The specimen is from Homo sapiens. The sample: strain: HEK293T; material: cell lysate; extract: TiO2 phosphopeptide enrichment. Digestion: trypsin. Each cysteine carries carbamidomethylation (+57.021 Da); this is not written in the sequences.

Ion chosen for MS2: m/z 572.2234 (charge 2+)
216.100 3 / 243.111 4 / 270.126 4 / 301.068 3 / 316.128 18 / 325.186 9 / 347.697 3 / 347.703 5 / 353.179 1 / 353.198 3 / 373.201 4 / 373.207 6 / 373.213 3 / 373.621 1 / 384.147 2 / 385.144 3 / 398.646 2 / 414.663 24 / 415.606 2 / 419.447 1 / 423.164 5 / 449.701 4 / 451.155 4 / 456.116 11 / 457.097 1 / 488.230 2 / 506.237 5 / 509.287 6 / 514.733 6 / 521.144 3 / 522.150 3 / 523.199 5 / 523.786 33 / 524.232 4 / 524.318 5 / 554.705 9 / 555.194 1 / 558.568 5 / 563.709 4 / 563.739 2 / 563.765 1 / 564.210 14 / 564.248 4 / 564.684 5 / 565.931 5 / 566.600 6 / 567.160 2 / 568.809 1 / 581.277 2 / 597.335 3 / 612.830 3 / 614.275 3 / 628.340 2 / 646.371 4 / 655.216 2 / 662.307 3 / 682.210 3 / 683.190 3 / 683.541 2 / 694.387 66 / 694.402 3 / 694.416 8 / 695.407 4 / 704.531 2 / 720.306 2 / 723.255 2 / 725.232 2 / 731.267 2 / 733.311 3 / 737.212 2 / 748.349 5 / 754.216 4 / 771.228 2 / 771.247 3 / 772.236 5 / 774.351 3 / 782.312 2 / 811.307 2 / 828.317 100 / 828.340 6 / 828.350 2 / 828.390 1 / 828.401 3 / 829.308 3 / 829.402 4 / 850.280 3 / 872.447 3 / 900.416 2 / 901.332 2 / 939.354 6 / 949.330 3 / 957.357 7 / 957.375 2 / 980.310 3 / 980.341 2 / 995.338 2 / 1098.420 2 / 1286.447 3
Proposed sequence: WEPY(ph)DPEK (very high)
Calculated mass: 1142.4322 Da
Mass error: +0.1 ppm
Matched intensity: 33%
Bonds covered: 5 of 7
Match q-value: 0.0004
From protein: Protein FAM50A (FAM50A, Q14320)
Residues: 324-331
Protein's organism: Homo sapiens
Peak labels:
828.317: y6
414.663: y6²⁺
316.128: b2
456.116: int PY(ph)D
957.357: y7
939.354: y7-H2O
373.207: y3
563.709: prec-NH3²⁺
771.247: b5
682.210: int PY(ph)DPE
850.280: b6-H2O
488.230: y4
731.267: y5